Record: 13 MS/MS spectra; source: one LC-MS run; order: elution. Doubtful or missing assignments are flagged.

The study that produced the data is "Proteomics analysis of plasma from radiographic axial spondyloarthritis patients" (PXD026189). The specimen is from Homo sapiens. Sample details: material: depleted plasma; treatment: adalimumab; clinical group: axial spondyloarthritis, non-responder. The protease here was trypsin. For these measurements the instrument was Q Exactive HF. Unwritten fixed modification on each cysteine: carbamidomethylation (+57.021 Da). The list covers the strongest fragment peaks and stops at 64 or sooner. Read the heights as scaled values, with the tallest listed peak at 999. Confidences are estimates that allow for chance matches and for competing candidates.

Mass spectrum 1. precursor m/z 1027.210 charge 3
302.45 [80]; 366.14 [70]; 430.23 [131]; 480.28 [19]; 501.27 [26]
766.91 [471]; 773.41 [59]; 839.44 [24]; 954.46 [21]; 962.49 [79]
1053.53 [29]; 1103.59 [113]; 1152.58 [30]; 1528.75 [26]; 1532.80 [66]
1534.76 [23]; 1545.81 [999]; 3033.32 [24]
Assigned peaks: no assignments
Plausible peptides: unidentified

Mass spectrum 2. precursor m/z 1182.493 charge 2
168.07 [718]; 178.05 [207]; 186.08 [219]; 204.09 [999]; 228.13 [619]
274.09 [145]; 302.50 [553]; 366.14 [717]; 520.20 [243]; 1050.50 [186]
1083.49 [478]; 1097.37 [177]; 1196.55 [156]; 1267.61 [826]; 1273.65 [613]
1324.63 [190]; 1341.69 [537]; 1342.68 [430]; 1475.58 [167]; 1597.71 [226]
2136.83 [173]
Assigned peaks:
520.20 → y_6
1097.37 → y_12
1475.58 → y_16
2136.83 → y_22
228.13 → b_2 +VQ
1083.49 → b_10
1196.55 → b_11 +L
1267.61 → b_12 +A
1324.63 → b_13 +G
1597.71 → b_16 +GTD
Plausible peptides:
- VQSTELCAGHLAGGTDSCQGDSGG (confidence 0.90)
PTMs: only the fixed ones; Calculated monoisotopic mass: 2362.9754 Da; Termini: one end was not made by the enzyme

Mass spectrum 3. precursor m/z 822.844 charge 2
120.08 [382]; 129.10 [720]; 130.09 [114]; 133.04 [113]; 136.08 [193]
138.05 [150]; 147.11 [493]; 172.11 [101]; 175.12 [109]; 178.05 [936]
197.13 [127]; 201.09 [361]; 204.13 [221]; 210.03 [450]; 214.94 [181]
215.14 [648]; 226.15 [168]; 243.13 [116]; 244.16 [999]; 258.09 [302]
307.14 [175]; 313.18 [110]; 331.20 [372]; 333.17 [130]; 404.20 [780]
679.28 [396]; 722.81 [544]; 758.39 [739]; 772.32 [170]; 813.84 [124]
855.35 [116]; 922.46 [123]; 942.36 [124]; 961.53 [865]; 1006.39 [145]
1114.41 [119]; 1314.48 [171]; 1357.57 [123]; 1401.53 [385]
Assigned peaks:
147.11 → y_1 +K
244.16 → y_2 +P
331.20 → y_3 +S
1357.57 → y_11
679.28 → y_11^2
722.81 → y_12^2 +S
201.09 → b_2 +AE
942.36 → b_8
1314.48 → b_11 +NEE
1401.53 → b_12 +S
129.10 → y_1-H2O
130.09 → y_1-NH3
226.15 → y_2-H2O
313.18 → y_3-H2O
813.84 → precursor-H2O^2
120.08 → imm(F)
133.04 → imm(C(cam))
Plausible peptides:
- AESPEVCFNEESPK with a sodium ion in place of a proton (+21.982 Da) (unlocalised) (confidence 0.40)

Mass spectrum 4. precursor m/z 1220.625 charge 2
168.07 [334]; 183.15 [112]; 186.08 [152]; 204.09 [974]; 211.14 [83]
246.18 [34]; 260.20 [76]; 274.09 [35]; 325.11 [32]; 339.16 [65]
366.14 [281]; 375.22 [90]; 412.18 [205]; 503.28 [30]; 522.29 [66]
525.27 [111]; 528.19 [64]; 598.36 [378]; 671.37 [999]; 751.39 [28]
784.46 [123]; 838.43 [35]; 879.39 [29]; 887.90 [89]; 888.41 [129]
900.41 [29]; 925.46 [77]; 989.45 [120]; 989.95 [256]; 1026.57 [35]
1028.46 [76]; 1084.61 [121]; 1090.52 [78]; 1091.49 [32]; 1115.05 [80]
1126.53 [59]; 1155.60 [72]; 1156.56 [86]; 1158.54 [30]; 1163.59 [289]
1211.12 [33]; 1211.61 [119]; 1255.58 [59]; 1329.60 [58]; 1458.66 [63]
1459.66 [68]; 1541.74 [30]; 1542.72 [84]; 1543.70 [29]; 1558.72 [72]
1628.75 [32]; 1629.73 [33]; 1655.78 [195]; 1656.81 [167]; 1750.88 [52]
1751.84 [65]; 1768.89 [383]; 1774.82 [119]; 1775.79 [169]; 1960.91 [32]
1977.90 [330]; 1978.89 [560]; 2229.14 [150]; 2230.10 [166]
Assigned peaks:
260.20 → y_2 +IK
375.22 → y_3 +D
503.28 → y_4 +Q
671.37 → y_6 +PA
784.46 → y_7 +L
1026.57 → y_9 +EL
2229.14 → y_19
1115.05 → y_19^2
1163.59 → y_20^2 +P
211.14 → b_2 +LP
900.41 → b_8
1028.46 → b_9 +Q
1542.72 → b_13
1655.78 → b_14 +L
1768.89 → b_15 +L
1090.52 → b_19^2
1750.88 → b_15-H2O
1751.84 → b_15-NH3
183.15 → a_2
1211.12 → precursor-H2O^2
1211.61 → precursor-NH3^2
412.18 → int. PAQD
525.27 → int. PAQDI
Plausible peptides:
- LPPTTTCQ(deam)QQKEELLPAQDIK picked at isotope +1 (confidence 0.90)
PTMs: deamidation on Q8; Calculated monoisotopic mass: 2438.2363 Da

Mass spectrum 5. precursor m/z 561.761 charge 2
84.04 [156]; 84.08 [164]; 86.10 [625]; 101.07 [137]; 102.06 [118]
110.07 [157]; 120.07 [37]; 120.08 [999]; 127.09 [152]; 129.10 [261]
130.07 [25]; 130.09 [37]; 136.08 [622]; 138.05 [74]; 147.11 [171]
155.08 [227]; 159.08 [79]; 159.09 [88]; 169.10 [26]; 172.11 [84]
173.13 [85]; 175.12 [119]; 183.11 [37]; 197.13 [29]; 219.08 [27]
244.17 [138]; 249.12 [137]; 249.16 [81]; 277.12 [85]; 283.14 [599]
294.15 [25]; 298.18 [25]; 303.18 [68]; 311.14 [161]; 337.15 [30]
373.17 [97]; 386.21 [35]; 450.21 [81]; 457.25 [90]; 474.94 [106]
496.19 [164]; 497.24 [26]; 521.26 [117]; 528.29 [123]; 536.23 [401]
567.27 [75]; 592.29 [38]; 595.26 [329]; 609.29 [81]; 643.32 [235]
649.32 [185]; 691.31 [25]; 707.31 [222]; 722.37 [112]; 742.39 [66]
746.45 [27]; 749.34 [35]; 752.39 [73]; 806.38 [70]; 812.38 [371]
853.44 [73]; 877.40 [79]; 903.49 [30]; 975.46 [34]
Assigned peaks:
147.11 → y_1 +K
373.17 → y_3 +N(-nh3)E
536.23 → y_4 +Y
649.32 → y_5 +I
812.38 → y_6 +Y
311.14 → b_2 +FY
129.10 → y_1-H2O
130.09 → y_1-NH3
283.14 → a_2
84.04 → imm(E-H2O)
84.08 → imm(K-NH3)
86.10 → imm(L/I)
102.06 → imm(E)
120.08 → imm(F)
136.08 → imm(Y)
Plausible peptides:
- FYYIYN(-nh3)EK (confidence 0.75)

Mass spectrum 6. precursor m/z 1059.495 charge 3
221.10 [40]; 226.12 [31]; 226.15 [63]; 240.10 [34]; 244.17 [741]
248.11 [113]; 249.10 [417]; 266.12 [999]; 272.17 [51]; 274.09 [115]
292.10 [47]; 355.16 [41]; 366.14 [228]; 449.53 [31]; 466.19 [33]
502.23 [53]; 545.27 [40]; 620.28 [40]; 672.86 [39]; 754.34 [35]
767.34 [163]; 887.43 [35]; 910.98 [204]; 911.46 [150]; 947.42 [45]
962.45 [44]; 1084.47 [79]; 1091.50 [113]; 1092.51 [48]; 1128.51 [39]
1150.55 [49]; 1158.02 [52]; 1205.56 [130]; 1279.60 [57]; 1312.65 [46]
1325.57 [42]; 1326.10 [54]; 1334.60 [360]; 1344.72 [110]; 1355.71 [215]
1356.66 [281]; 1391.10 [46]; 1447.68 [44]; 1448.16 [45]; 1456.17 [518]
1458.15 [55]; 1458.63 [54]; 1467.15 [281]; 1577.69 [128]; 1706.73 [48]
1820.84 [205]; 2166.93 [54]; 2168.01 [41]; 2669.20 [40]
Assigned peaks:
244.17 → y_2 +PK
1150.55 → y_9
1820.84 → y_15
1205.56 → y_20^2
1456.17 → y_24^2
266.12 → b_2 +HQ
620.28 → b_5 +PQE
767.34 → b_6 +F
1128.51 → b_9 +PTY
1467.15 → b_24^2
226.15 → y_2-H2O
2669.20 → y_22-NH3
1334.60 → y_22-H2O^2
1447.68 → y_24-NH3^2
248.11 → b_2-H2O
249.10 → b_2-NH3
947.42 → b_8-H2O
1458.15 → b_24-H2O^2
1458.63 → b_24-NH3^2
226.12 → int. QP
355.16 → int. PQE
502.23 → int. PQEF
Plausible peptides:
- HQPQEFPTYVEPTN(deam)DEICEAFRKDPK (confidence 0.40)

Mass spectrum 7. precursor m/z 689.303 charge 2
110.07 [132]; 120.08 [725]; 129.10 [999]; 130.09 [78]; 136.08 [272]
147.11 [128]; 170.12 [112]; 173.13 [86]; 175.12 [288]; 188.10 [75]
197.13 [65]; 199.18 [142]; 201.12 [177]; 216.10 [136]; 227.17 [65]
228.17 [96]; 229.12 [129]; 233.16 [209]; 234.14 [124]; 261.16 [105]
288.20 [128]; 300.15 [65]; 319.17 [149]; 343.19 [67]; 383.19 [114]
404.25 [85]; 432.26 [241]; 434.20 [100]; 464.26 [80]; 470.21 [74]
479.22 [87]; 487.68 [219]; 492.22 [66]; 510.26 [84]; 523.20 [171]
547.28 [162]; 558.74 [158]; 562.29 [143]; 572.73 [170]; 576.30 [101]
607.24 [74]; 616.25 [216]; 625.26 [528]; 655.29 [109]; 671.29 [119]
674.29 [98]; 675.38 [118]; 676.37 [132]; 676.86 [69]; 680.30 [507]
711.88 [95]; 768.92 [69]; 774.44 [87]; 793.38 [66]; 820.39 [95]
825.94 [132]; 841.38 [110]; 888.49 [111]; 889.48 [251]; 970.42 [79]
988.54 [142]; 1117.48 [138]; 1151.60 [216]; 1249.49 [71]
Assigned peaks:
147.11 → y_1 +K
234.14 → y_2 +S
404.25 → y_4 +AV
479.22 → y_9^2
129.10 → y_1-H2O
130.09 → y_1-NH3
470.21 → y_9-H2O^2
680.30 → precursor-H2O^2
120.08 → imm(F)
Plausible peptides:
- GSFEFPVGDAVSK with a calcium ion in place of two protons (+37.947 Da) (unlocalised) (confidence 0.40)

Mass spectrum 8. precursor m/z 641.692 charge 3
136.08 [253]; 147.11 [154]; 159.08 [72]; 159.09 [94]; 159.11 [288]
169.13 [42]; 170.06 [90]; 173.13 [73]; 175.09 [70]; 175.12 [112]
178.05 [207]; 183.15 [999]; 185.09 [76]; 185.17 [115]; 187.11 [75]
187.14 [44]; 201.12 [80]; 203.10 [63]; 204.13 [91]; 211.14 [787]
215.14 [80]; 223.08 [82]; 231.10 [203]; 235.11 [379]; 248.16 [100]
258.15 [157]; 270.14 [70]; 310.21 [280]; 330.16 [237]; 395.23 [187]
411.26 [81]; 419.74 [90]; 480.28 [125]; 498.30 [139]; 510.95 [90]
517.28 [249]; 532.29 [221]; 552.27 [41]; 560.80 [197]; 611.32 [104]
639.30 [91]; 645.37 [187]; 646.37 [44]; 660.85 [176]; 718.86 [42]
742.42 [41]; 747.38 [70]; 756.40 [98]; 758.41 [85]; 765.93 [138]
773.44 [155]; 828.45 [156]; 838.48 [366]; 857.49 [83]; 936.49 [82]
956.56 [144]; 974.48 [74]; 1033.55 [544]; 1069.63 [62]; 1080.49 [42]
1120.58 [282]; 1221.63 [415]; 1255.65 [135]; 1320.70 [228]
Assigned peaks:
175.12 → y_1 +R
1255.65 → y_13
258.15 → b_3 +GSL
765.93 → b_17^2
Plausible peptides:
- GSLPPTLGPRARAAAGGSER picked at isotope +2 (confidence 0.35)

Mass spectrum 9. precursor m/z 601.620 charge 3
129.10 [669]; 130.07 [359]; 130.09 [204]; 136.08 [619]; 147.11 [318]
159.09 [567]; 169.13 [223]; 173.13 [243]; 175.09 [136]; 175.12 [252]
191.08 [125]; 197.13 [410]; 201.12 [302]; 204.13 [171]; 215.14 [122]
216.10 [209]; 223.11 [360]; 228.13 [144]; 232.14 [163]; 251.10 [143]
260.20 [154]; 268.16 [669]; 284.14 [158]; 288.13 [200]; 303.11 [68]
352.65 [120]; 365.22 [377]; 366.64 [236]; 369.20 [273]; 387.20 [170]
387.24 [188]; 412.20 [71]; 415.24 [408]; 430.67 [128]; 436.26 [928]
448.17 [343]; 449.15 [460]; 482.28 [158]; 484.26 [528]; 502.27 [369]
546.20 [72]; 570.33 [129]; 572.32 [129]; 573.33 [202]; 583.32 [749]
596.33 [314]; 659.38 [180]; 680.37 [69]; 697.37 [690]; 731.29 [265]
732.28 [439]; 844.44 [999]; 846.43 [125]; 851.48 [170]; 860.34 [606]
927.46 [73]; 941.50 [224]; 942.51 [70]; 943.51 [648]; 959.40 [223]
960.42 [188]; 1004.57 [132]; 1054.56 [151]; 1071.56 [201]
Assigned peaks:
175.12 → y_1 +R
232.14 → y_2 +G
369.20 → y_3 +H
482.28 → y_4 +I
596.33 → y_5 +N
697.37 → y_6 +T
844.44 → y_7 +F
943.51 → y_8 +V
1071.56 → y_9 +Q
449.15 → b_4
546.20 → b_5 +P
732.28 → b_6 +W
860.34 → b_7 +Q
959.40 → b_8 +V
412.20 → int. PWQ
159.09 → imm(W)
Plausible peptides:
- M(ox)GN(-nh3)FPWQVFTNIHGR (confidence 0.65)

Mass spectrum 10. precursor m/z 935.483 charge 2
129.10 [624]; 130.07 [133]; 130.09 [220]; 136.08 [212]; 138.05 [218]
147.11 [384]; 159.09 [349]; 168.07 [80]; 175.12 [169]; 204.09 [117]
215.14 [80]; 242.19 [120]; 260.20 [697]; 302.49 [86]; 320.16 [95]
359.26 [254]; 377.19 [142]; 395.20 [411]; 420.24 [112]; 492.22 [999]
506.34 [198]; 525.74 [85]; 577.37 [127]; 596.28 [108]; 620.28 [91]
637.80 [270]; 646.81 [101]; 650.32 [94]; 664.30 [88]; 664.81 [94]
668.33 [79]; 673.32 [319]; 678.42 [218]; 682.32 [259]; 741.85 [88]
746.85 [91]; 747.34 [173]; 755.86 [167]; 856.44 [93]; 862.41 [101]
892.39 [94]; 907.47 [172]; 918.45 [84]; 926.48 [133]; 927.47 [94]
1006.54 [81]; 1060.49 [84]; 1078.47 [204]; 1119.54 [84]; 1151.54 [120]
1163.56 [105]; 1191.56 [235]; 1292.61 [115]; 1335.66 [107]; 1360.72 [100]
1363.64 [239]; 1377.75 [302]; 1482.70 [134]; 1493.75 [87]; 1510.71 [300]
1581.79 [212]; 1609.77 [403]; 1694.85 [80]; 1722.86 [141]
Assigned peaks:
147.11 → y_1 +K
260.20 → y_2 +L
359.26 → y_3 +V
506.34 → y_4 +F
577.37 → y_5 +A
678.42 → y_6 +T
1377.75 → y_12
377.19 → b_3 +YGR
492.22 → b_4 +N(deam)
620.28 → b_5 +Q
892.39 → b_8 +GNT
1078.47 → b_9 +W
1191.56 → b_10 +L
596.28 → b_10^2
1292.61 → b_11 +T
646.81 → b_11^2
1363.64 → b_12 +A
682.32 → b_12^2
1510.71 → b_13 +F
755.86 → b_13^2
1609.77 → b_14 +V
1722.86 → b_15 +L
129.10 → y_1-H2O
130.09 → y_1-NH3
242.19 → y_2-H2O
1360.72 → y_12-NH3
637.80 → b_11-H2O^2
673.32 → b_12-H2O^2
746.85 → b_13-H2O^2
747.34 → b_13-NH3^2
1163.56 → a_10
1581.79 → a_14
926.48 → precursor-NH3^2
215.14 → int. LT
320.16 → int. TAF
136.08 → imm(Y)
159.09 → imm(W)
Plausible peptides:
- YGRN(deam)QGNTWLTAFVLK picked at isotope +1 (confidence 0.90)
PTMs: deamidation on N4; Calculated monoisotopic mass: 1867.9581 Da

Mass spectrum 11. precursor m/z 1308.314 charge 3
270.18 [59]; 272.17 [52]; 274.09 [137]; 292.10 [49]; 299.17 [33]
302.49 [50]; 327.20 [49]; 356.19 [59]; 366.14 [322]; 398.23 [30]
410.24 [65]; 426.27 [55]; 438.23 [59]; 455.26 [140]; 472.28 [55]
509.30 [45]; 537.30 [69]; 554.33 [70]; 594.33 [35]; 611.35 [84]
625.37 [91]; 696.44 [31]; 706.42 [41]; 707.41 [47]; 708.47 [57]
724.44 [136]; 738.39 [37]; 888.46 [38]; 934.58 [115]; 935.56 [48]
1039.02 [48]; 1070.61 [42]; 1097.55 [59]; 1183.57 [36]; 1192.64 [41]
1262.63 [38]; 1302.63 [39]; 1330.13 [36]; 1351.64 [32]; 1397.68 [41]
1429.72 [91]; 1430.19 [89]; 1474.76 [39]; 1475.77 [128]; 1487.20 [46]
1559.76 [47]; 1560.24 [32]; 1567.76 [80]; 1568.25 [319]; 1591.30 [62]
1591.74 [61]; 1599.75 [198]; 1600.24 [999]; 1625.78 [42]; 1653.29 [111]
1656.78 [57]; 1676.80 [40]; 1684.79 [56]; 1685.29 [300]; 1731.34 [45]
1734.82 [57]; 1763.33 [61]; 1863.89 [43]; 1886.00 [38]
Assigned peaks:
272.17 → y_2 +PR
708.47 → y_6
934.58 → y_8 +PE
1192.64 → y_10 +Q(deam)E
1475.77 → y_13 +PGE
738.39 → y_13^2
1863.89 → y_16 +ECV
1039.02 → y_18^2 +RG
1487.20 → y_26^2
1600.24 → y_28^2 +PE
1685.29 → y_30^2 +GI
1734.82 → y_31^2 +V
1763.33 → y_32^2 +G
270.18 → b_3 +VVA
398.23 → b_4 +Q
455.26 → b_5 +G
554.33 → b_6 +V
611.35 → b_7 +G
724.44 → b_8 +I
1656.78 → b_31^2
1568.25 → y_28-CH4SO^2
1591.74 → y_28-NH3^2
1653.29 → y_30-CH4SO^2
1676.80 → y_30-NH3^2
1731.34 → y_32-CH4SO^2
438.23 → b_5-NH3
537.30 → b_6-NH3
594.33 → b_7-NH3
706.42 → b_8-H2O
707.41 → b_8-NH3
1599.75 → b_30-NH3^2
696.44 → a_8
1302.63 → precursor-NH3^3
299.17 → int. VAQ
327.20 → int. GVGI
356.19 → int. VAQG
Plausible peptides:
- VVAQGVGIPEDSIFTM(ox)ADRGECVPGEQ(deam)EPEPILIPR (confidence 0.85)
PTMs: oxidation on M16 and deamidation on Q27; Calculated monoisotopic mass: 3921.9129 Da

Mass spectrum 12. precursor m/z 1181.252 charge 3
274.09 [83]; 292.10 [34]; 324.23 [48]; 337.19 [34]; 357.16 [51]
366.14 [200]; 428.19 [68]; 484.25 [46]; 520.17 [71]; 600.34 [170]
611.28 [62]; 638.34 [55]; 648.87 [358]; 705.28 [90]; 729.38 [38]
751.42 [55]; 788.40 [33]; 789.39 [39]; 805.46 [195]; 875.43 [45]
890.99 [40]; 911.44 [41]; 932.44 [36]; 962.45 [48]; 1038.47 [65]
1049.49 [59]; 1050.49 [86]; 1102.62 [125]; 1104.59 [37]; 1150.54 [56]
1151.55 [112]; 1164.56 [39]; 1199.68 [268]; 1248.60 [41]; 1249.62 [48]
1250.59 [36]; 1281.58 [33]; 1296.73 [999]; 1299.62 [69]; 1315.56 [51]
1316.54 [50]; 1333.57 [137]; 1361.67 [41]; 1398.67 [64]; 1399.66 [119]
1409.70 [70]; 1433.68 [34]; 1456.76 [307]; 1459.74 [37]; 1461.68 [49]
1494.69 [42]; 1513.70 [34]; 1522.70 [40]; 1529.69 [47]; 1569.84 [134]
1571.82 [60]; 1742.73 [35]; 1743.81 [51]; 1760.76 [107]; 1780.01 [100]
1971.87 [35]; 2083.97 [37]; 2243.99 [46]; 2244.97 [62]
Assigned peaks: no assignments
Plausible peptides:
- LAHPVASAQKEPEAAVPAPGPGGESSGFMDHLEEK picked at isotope +1 (confidence 0.20)
- RMLPVDEFLPIMFDQHPNEQYKAHFWPR (confidence 0.15)
- M(ox)MDEFEVNIHVPAPELQSDIIAITGLAAN(deam)LDR picked at isotope +2 (confidence 0.10)

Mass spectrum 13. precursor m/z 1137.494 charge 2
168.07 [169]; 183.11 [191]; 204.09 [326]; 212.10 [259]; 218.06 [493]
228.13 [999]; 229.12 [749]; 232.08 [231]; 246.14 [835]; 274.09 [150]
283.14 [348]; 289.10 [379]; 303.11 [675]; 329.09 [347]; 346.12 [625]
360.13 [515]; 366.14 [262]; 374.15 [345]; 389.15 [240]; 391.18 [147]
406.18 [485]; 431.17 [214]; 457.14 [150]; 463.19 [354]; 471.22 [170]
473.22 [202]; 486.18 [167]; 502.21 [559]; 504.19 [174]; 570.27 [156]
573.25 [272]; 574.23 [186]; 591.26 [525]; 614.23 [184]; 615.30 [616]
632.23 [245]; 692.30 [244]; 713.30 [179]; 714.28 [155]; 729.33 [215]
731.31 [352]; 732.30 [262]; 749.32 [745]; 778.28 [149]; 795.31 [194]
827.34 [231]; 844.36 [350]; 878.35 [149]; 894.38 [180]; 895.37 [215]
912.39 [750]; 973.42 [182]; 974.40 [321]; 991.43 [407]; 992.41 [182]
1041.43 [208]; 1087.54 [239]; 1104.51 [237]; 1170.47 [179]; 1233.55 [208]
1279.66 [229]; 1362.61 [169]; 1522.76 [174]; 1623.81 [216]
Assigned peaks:
246.14 → y_2 +QV
406.18 → y_3 +C
463.19 → y_4 +G
591.26 → y_5 +Q
692.30 → y_6 +T
749.32 → y_7 +G
912.39 → y_8 +Y
1041.43 → y_9 +E
1170.47 → y_10 +Q(deam)
303.11 → b_3 +AAC
374.15 → b_4 +A
502.21 → b_5 +Q
729.33 → b_7 +LN
844.36 → b_8 +D
991.43 → b_9 +F
1104.51 → b_10 +L
1233.55 → b_11 +Q(deam)
228.13 → y_2-H2O
229.12 → y_2-NH3
389.15 → y_3-NH3
574.23 → y_5-NH3
731.31 → y_7-H2O
732.30 → y_7-NH3
894.38 → y_8-H2O
895.37 → y_8-NH3
827.34 → b_8-NH3
973.42 → b_9-H2O
974.40 → b_9-NH3
218.06 → int. GC
232.08 → int. AC
289.10 → int. CQ
346.12 → int. QGC
360.13 → int. CAQ
431.17 → int. ACAQ
471.22 → int. QLND
473.22 → int. CAQL
Plausible peptides:
- AACAQLNDFLQ(deam)EYGTQGCQV (confidence 0.99)
PTMs: deamidation on Q11; Calculated monoisotopic mass: 2272.9729 Da